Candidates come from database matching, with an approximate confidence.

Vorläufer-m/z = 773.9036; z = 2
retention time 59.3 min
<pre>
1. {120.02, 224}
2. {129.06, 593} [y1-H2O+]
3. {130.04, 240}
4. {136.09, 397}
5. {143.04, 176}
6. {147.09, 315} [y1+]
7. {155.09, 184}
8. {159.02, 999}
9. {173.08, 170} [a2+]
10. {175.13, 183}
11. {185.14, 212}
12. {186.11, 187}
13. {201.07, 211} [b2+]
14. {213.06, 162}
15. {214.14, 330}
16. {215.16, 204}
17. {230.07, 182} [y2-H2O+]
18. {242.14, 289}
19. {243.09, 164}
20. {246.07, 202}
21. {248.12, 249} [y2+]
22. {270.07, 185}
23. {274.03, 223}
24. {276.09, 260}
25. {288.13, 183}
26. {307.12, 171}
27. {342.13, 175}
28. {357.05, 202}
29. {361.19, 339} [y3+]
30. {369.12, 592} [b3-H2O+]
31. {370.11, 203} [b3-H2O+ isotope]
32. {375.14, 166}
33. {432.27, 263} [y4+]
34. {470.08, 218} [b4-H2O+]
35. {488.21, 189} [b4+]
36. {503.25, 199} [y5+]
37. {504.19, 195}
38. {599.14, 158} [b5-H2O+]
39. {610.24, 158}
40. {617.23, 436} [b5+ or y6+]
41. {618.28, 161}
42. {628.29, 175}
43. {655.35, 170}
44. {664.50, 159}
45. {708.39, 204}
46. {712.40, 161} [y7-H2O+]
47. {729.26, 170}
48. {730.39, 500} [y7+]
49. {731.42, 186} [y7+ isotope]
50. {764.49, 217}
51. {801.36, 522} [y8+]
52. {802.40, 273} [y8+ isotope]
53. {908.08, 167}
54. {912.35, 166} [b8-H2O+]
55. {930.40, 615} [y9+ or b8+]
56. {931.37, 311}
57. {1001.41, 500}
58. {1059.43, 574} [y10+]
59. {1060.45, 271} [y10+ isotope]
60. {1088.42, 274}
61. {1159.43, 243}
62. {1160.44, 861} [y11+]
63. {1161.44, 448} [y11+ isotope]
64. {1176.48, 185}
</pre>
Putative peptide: LSE(+57.02)TEEALNAALTK
Confidence: good
Modified residues: carbamidomethylation on E3
Precursor error: +2.6 ppm
Backbone bonds with an ion: 10 of 13
Precursor neutral mass: 1545.793 Da

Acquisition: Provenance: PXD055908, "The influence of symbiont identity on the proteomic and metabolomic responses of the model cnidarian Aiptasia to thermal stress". Sampled organism(s): Exaiptasia diaphana. Experimental condition: material: host tissue fraction (symbionts removed). Digested with trypsin. How were the spectra acquired? On Orbitrap Fusion Lumos, using HCD. Fragment m/z values are accurate only to about 0.5.